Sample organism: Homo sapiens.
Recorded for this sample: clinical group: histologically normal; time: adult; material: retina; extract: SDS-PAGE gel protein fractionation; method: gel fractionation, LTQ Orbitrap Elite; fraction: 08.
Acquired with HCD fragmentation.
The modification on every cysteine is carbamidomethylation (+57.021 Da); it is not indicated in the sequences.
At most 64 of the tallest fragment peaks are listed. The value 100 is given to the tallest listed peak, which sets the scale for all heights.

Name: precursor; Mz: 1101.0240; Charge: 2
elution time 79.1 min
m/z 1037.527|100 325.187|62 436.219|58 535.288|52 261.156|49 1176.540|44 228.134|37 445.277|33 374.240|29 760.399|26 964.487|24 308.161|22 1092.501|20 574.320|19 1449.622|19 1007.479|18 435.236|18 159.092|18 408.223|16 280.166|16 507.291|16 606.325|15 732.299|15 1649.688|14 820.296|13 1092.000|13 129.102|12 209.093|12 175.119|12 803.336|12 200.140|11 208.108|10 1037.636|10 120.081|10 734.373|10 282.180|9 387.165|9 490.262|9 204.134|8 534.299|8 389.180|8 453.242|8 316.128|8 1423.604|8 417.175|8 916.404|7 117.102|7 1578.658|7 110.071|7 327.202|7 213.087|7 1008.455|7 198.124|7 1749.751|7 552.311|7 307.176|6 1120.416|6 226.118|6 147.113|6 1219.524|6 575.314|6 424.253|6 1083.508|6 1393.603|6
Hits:
  QPVQVAEGSEPDGFWEALGGK 0.99
Mass error: -4.6 ppm
Explained intensity: 61%
Backbone bonds with an ion: 12 of 20
Protein's organism: Homo sapiens
Neutral mass: 2200.033 Da
Order not fixed by the main ion series: Q1-P2, A6-D12, G13-F14
Peak assignments: 120.081 imm F | 129.102 y1-H2O | 147.113 y1 | 159.092 imm W | 198.124 a2 | 200.140 int VQ-CO | 204.134 y2 | 208.108 b2-H2O | 209.093 b2-NH3 | 213.087 int PD | 226.118 b2 | 228.134 int VQ | 261.156 y3 | 307.176 b3-H2O | 308.161 b3-NH3 | 316.128 int WE | 325.187 b3 | 327.202 int VQV | 374.240 y4 | 387.165 int WEA | 417.175 int PDGF | 424.253 int PVQV | 435.236 b4-H2O | 436.219 b4-NH3 | 445.277 y5 | 453.242 b4 | 534.299 b5-H2O | 535.288 b5-NH3 | 552.311 b5 | 574.320 y6 | 606.325 b6-NH3 | 732.299 int PDGFWE | 760.399 y7 | 964.487 y9 | 1007.479 b10-H2O | 1008.455 b10-NH3